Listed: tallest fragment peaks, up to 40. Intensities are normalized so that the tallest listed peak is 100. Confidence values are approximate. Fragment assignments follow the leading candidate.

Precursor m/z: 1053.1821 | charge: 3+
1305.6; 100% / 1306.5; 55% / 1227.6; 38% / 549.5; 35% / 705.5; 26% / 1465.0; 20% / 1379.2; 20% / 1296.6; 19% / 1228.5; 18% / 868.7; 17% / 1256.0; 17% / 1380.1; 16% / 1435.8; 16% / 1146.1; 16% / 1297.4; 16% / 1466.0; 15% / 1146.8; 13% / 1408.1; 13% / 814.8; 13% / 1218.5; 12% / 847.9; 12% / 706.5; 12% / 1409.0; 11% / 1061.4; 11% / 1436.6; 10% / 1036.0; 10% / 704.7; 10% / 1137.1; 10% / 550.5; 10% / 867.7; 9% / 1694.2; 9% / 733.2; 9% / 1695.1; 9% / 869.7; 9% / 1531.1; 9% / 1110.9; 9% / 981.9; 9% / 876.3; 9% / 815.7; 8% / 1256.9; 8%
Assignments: y4 = 549.5 | y6 +GV = 705.5 | y7 +Y = 868.7 | y8 +L = 981.9 | y9 +E = 1110.9 | y12 +PAE = 1408.1 | y12^2 = 704.7 | y13 +G = 1465.0 | y13^2 = 733.2 | y14^2 +Y = 814.8 | b15 = 1694.2 | b15^2 = 847.9 | b16^2 +G = 876.3 | b23^2 = 1256.0 | b24^2 +V = 1305.6 | b22-18^2 = 1218.5 | b24-18^2 = 1296.6 | y4+i = 550.5 | y6+i = 706.5 | y7+i = 869.7 | y12+i = 1409.0 | y13+i = 1466.0 | b15+i = 1695.1
Sequences that fit:
* HFDAGLNTFDLADIYGPAEELYGVFINR (confidence 0.90)
Molecular formula: C146H209N35O44
Bonds covered: 9 of 27
Residues whose order the peaks leave open: H1-I14, P17-E19, F25-R28

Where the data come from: This sample is of Selaginella moellendorffii origin. Digestion protease: trypsin. Acquisition was done on Orbitrap Fusion Lumos. Fragment masses are of low resolution, good to about 0.5 m/z.